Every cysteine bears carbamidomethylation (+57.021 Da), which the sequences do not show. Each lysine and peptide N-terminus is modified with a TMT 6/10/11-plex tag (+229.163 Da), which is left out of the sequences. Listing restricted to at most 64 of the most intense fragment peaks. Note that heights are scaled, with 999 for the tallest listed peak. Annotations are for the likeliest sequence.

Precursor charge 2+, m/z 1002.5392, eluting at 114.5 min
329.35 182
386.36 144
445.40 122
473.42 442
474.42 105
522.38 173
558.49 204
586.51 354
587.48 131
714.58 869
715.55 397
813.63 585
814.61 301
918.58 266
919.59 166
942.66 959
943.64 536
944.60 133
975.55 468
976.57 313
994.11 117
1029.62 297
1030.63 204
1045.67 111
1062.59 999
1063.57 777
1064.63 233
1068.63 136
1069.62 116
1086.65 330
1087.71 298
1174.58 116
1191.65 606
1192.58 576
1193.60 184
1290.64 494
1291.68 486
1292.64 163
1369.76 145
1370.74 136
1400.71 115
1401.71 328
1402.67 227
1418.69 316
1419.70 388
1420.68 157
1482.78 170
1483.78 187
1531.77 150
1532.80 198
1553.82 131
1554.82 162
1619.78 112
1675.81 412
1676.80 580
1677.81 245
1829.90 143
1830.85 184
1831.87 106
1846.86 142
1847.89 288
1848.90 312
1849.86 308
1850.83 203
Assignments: {"y4": 522.38, "y7 +PWL": 918.58, "y8 +G": 975.55, "y9 +S": 1062.59, "y10 +E": 1191.65, "y11 +V": 1290.64, "y12 +Q": 1418.69, "y13 +I": 1531.77, "y15 +GS": 1675.81, "b1 +V": 329.35, "b2 +G": 386.36, "b3 +S": 473.42, "b4 +I": 586.51, "b5 +Q": 714.58, "b6 +V": 813.63, "b7 +E": 942.66, "b8 +S": 1029.62, "b9 +G": 1086.65, "b11 +PW": 1369.76, "b12 +L": 1482.78, "b13 +A": 1553.82, "b15 +FE": 1829.90, "y9-NH3": 1045.67, "y10-NH3": 1174.58, "y12-H2O": 1400.71, "b9-H2O": 1068.63, "a3": 445.40, "a4": 558.49, "b3 isotope": 474.42, "b4 isotope": 587.48, "b5 isotope": 715.55, "b6 isotope": 814.61, "y7 isotope": 919.59, "b7 isotope": 943.64, "y8 isotope": 976.57, "b8 isotope": 1030.63, "y9 isotope": 1063.57, "y10 isotope": 1192.58, "y11 isotope": 1291.68, "b11 isotope": 1370.74, "b12 isotope": 1483.78, "b15 isotope": 1830.85}
Call: VGSIQVESGPWLAFER
Assignment confidence: 0.99
Formula: C89[13C]4H143N22[15N]O26; Calculated monoisotopic mass: 2003.0679 Da; Precursor error: -2.0 ppm; Backbone bonds with an ion: 13 of 15; Protein: Beta-crystallin B3 (CRYBB3, P19141); Location: 56-71; Taxon: Bos taurus; Measured neutral mass: 2003.064 Da; Stretches of unproven order: P10-W11, F14-E15

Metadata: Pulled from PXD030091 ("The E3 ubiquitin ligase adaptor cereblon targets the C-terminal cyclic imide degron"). The study covers Homo sapiens and Bos taurus. Conditions of this sample: material: eye lens; extract: tryptic peptides, high-pH reversed-phase fraction; fraction: 4. Digestion protease: trypsin. Instrument: Orbitrap Fusion Lumos (fragmentation by CID). Fragments were measured at unit resolution, so match them within 0.5 m/z.